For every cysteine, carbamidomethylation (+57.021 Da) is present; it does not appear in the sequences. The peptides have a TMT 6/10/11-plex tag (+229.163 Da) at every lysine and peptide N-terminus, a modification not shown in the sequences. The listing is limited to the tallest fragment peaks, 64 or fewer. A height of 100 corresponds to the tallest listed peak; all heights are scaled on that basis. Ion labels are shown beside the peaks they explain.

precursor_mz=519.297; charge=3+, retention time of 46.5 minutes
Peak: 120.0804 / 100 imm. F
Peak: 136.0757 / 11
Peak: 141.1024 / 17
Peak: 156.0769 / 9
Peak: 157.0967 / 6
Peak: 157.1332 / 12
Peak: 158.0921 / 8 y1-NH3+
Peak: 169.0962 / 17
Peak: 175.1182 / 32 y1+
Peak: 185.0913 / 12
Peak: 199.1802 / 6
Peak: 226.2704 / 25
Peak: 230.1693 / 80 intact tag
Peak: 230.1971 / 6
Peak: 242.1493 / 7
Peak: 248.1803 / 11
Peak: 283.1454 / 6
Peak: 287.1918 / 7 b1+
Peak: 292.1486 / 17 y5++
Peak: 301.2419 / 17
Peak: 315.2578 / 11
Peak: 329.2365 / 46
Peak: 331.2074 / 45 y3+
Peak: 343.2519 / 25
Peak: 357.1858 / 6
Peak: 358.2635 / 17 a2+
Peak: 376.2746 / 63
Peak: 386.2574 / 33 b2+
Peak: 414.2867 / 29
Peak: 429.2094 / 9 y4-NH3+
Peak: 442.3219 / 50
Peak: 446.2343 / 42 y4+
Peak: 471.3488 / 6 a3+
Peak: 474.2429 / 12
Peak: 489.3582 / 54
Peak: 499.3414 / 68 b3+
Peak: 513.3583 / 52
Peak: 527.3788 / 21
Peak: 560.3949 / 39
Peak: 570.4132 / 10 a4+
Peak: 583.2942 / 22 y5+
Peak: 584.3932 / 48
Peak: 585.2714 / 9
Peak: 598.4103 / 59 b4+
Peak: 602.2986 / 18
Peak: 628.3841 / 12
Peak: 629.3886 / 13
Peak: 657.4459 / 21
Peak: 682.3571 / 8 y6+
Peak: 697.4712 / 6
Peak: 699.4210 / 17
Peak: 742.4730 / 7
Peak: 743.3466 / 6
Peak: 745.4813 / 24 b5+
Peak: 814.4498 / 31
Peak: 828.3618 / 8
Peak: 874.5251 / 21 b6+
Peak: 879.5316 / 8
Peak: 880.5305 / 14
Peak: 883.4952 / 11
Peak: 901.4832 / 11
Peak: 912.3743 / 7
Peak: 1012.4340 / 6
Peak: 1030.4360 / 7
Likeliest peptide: GVLVFEVHN[Deamidated]GVR, probability 99%
Formula: C68[13C]4H115N18[15N]O19; Backbone bonds with an ion: 10 of 11; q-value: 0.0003; Source protein: Tyrosine-protein phosphatase non-receptor type 13 (PTPN13, Q12923); Position in protein: 801-812; Organism: Homo sapiens; Precursor neutral mass: 1554.869 Da; Residues the ladder does not order: G10-V11

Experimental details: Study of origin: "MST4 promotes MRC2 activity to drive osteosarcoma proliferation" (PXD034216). Taxon: Homo sapiens. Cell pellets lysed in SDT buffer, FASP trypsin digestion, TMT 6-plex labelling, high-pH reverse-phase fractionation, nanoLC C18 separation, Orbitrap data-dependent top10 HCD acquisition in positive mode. Sample conditions: strain: SaOS-2; material: osteosarcoma cells; tmt mix: MST4 overexpression and empty vector control, three replicates each. Protease: trypsin. The mass spectrometer used was Orbitrap Fusion, with HCD as the fragmentation method.